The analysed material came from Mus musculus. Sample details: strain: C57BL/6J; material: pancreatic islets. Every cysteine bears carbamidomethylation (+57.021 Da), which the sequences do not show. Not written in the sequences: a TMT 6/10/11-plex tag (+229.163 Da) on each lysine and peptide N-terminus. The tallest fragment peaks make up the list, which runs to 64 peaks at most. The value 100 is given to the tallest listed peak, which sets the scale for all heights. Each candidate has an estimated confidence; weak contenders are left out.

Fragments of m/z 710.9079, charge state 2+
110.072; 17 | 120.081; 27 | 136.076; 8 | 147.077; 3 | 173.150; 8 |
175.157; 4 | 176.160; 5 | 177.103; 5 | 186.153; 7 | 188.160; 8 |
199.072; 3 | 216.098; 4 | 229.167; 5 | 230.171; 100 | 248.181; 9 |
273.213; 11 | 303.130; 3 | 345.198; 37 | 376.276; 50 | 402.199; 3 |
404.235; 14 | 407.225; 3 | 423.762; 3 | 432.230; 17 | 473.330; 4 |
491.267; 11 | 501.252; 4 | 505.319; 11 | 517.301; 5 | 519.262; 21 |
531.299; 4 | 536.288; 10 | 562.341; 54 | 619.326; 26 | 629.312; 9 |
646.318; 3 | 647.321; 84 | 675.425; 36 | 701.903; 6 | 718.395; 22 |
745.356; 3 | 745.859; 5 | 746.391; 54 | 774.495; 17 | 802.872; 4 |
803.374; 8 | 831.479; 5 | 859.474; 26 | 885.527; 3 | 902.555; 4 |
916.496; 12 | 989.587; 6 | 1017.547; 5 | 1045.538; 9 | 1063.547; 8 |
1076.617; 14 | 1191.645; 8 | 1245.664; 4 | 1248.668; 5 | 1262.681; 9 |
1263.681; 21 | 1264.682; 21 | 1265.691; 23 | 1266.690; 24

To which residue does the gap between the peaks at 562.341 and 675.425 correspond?
Spacing 113.084 -> leucine or isoleucine (L/I), residue mass 113.084.

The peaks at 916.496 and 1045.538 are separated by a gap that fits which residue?
They sit 129.042 apart, and that matches glutamate (E) (residue mass 129.043).

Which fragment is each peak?
mz,ion
216.10,internal SQ
230.17,cleaved tag
303.13,internal SSQ
345.20,b1+
376.28,y1+
402.20,internal SSQV
404.24,a2+
432.23,b2+
491.27,a3+
501.25,b3-H2O+
505.32,y2+
519.26,b3+
562.34,y3+
619.33,a4+
629.31,b4-H2O+
647.32,b4+
675.43,y4+
701.90,parent-H2O++
718.40,a5+
746.39,b5+
774.50,y5+
831.48,a6+
859.47,b6+
885.53,y6-NH3+
902.56,y6+
916.50,b7+
989.59,y7+
1017.55,a8+
1045.54,b8+
1076.62,y8+

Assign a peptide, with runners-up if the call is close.
N[+0.9840]SSQVLGEK
Estimated probability: 99%

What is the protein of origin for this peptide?
Adhesion G-protein coupled receptor G1 (Adgrg1, Q8K209), residues 303 to 311.